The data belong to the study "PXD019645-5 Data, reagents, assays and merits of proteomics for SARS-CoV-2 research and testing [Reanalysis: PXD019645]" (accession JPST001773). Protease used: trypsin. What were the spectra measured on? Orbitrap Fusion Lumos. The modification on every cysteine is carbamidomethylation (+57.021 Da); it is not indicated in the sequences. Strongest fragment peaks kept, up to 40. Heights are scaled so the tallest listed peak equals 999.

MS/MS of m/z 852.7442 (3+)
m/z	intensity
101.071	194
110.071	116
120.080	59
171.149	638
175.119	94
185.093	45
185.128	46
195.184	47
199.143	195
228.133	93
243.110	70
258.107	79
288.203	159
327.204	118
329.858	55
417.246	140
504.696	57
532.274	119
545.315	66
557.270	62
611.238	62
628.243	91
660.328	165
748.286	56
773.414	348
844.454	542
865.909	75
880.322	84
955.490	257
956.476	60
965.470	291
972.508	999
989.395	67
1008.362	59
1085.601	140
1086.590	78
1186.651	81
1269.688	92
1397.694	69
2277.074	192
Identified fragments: 175.119 (y1 +R) | 288.203 (y2 +L) | 417.246 (y3 +E) | 532.274 (y4 +D) | 660.328 (y5 +Q) | 773.414 (y6 +L) | 844.454 (y7 +A) | 972.508 (y8 +Q) | 1085.601 (y9 +I) | 1186.651 (y10 +T) | 199.143 (b2 +VV) | 327.204 (b3 +Q) | 955.490 (y8-NH3) | 1269.688 (y11-CH4SO) | 171.149 (a2) | 185.128 (int(AL)) | 228.133 (int(VQ)) | 243.110 (int(NQ)) | 258.107 (int(QE)) | 101.071 (Imm-Q) | 110.071 (Imm-H)
Assignment: VVQEENQHMQM[+15.9949]TIQALQDELR
Certainty: 55%
Other possibilities: VVQEENQHM[+15.9949]QMTIQALQDELR [45%]
Localization is not certain.
Measured neutral mass: 2555.211 Da